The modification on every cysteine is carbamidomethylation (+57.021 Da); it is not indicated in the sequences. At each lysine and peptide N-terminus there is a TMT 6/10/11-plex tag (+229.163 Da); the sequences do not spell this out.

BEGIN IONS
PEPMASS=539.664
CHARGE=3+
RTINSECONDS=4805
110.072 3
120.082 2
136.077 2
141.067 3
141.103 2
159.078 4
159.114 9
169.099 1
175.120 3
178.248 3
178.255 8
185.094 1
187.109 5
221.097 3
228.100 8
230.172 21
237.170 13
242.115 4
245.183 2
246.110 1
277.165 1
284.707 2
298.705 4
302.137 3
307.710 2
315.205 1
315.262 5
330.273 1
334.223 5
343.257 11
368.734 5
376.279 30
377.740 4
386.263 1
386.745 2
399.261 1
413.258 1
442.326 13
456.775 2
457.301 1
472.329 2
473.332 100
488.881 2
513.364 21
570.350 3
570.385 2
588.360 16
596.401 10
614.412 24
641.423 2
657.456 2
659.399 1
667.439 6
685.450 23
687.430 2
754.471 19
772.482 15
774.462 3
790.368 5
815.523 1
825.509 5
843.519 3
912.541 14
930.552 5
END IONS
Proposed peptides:
* IVATASASVDPK: 99%
Mods: only the fixed ones
Chemical formula: C66[13C]8H127N15[15N]2O22
Observed mass: 1615.970 Da
Assignments: 376.279: y1, 473.332: y2, 237.170: y2^2+, 588.360: y3, 687.430: y4, 774.462: y5, 343.257: b1, 442.326: b2, 513.364: b3, 614.412: b4, 685.450: b5, 772.482: b6, 843.519: b7, 930.552: b8, 570.350: y3-H2O, 596.401: b4-H2O, 667.439: b5-H2O, 754.471: b6-H2O, 825.509: b7-H2O, 912.541: b8-H2O, 315.262: a1, 657.456: a5, 815.523: a7, 141.067: int. AS-H2O, 159.078: int. AS, 159.114: int. SV-CO, 169.099: int. SV-H2O, 187.109: int. SV, 228.100: int. SAS-H2O, 246.110: int. SAS, 302.137: int. SVD, 230.172: tag ion

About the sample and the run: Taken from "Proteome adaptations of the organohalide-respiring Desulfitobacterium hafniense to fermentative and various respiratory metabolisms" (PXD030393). The biological material was derived from Desulfitobacterium hafniense DCB-2. Conditions of this sample: strain: DCB-2; material: cells; extract: OFF-Gel peptide fraction; fraction: 04. Proteolysis: trypsin. MS/MS on Orbitrap Fusion Lumos, fragmentation by HCD.